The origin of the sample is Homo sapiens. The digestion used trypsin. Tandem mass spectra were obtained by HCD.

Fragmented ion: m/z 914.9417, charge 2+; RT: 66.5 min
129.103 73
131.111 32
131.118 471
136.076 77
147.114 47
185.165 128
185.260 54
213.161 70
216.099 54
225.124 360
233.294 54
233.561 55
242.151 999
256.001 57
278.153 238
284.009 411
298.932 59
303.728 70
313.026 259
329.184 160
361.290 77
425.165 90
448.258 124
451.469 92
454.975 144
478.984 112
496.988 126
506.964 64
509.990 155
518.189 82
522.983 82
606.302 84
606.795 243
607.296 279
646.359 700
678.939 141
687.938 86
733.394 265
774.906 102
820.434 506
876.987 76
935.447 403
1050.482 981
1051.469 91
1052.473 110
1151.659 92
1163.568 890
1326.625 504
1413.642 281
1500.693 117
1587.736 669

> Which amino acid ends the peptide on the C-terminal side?
K, lysine.

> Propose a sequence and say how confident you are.
LQSSSYLDDSSPTGLMK - 99%

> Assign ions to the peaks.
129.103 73 y1-H2O+
131.111 32 none
131.118 471 none
136.076 77 immonium Y
147.114 47 y1+
185.165 128 none
185.260 54 none
213.161 70 none
216.099 54 int(QS)
225.124 360 b2-NH3+
233.294 54 none
233.561 55 none
242.151 999 b2+
256.001 57 none
278.153 238 y2+
284.009 411 none
298.932 59 none
303.728 70 none
313.026 259 none
329.184 160 b3+
361.290 77 none
425.165 90 int(SSSY)
448.258 124 y4+
451.469 92 none
454.975 144 none
478.984 112 none
496.988 126 none
506.964 64 none
509.990 155 none
518.189 82 none
522.983 82 none
606.302 84 none
606.795 243 none
607.296 279 none
646.359 700 y6+
678.939 141 none
687.938 86 none
733.394 265 y7+
774.906 102 none
820.434 506 y8+
876.987 76 none
935.447 403 y9+
1050.482 981 y10+
1051.469 91 none
1052.473 110 none
1151.659 92 none
1163.568 890 y11+
1326.625 504 y12+
1413.642 281 y13+
1500.693 117 y14+
1587.736 669 y15+

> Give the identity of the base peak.
The peak at m/z 242.151 comes from b2+, that is, the first 2 residues (LQ), charge 1+.

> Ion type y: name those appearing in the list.
y1, y2, y4, y6, y7, y8, y9, y10, y11, y12, y13, y14 and y15.

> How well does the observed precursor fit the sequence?
Expected m/z 914.9353; deviation +7.0 ppm.